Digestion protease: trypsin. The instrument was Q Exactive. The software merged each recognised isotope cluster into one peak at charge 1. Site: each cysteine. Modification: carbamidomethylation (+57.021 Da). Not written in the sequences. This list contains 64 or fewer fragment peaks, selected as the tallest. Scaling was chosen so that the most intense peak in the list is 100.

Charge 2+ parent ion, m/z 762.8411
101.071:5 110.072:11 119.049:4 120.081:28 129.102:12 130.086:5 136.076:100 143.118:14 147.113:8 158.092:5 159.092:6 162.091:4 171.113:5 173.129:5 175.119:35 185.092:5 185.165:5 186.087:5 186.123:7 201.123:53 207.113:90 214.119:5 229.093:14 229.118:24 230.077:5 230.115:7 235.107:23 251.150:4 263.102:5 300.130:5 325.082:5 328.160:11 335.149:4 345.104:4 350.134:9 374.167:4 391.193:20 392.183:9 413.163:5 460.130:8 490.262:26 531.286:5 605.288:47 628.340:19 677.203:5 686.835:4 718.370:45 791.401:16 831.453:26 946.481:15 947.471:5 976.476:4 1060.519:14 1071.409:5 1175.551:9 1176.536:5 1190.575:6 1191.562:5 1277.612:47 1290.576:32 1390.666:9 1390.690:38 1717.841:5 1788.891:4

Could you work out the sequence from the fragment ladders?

With m/z 762.8411 and charge 2+, the precursor has a neutral mass of 1523.668 Da.

With water plus a proton (19.018) as the starting point, the y ladder from the C-terminus reads:
y1 175.119: +156.101 = R
y3 391.193: +216.074 = maybe D + T, or E + S; order not shown
y4 490.262: +99.069 = V
y5 605.288: +115.026 = D
y6 718.370: +113.082 = L/I
y7 831.453: +113.083 = L/I
y8 946.481: +115.028 = D
y9 1060.519: +114.038 = N
y10 1175.551: +115.032 = D
y11 1290.576: +115.025 = D
Going from the last y ion to the whole peptide (MH+): 234.10 = maybe A + Y, or F + S, or H + P; order not shown

b-ion series, N-terminus onward, starting at 1.007 (a proton):
b2 235.107: +234.100 = maybe A + Y, or F + S, or H + P; order not shown
b3 350.134: +115.027 = D

So far the sequence reads {234.100}DDNDLLDV{216.074}R, with masses in place of the unread parts. Read L as L or I.

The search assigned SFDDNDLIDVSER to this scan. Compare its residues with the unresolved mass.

234.100 Da is SF, whose residues add up to 234.100.
216.074 Da is SE, whose residues add up to 216.075.
The peptide's calculated mass is 1523.674 Da.

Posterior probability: 99%
Fragment ions: 175.12 y1, 391.19 y3, 490.26 y4, 605.29 y5, 718.37 y6, 831.45 y7, 946.48 y8, 1060.52 y9, 1175.55 y10, 1290.58 y11, 235.11 b2, 350.13 b3, 158.09 y1-NH3, 374.17 y3-NH3, 677.20 b6-NH3, 207.11 a2, 201.12 internal DL-CO, 229.12 internal DL, 230.08 internal DN, 263.10 internal FD, 345.10 internal DDN, 460.13 internal DDND, 120.08 Imm-F